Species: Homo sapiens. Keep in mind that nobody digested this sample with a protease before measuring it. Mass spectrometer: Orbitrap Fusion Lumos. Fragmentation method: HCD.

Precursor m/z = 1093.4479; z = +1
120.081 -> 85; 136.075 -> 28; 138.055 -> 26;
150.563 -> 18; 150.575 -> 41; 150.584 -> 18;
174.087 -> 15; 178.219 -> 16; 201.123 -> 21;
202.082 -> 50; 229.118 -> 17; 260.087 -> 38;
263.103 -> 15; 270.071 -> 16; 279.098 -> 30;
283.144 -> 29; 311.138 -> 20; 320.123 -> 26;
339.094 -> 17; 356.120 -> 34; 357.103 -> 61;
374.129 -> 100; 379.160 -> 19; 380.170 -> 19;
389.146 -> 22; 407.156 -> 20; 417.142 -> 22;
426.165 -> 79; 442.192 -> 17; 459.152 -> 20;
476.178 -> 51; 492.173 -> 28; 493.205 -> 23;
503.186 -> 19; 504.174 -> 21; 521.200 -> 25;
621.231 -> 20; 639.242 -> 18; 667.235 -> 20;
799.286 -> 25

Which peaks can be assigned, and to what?
202.082 = b2 +NS, 374.129 = b4 +GD, 521.200 = b5 +F, 799.286 = b7 +YD, 356.120 = b4-H2O, 357.103 = b4-NH3, 503.186 = b5-H2O, 504.174 = b5-NH3, 667.235 = b6-NH3, 174.087 = a2, 493.205 = a5, 201.123 = int(DL-CO), 229.118 = int(DL), 260.087 = int(SGD), 263.103 = int(DF), 279.098 = int(YD), 283.144 = int(FY-CO), 311.138 = int(FY), 320.123 = int(GDF), 407.156 = int(SGDF), 426.165 = int(DFY), 120.081 = imm. F, 136.075 = imm. Y

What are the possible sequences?
NSGDFYDLY 0.98

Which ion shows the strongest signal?
Ion b4 is the peak at m/z 374.129: the first 4 residues (NSGD), charge 1+.

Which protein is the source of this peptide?
Tyrosine-protein phosphatase non-receptor type 6 (PTPN6, P29350), residues 56 to 64.

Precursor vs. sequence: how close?
Using the theoretical m/z of 1093.4473, one obtains an error of +0.6 ppm.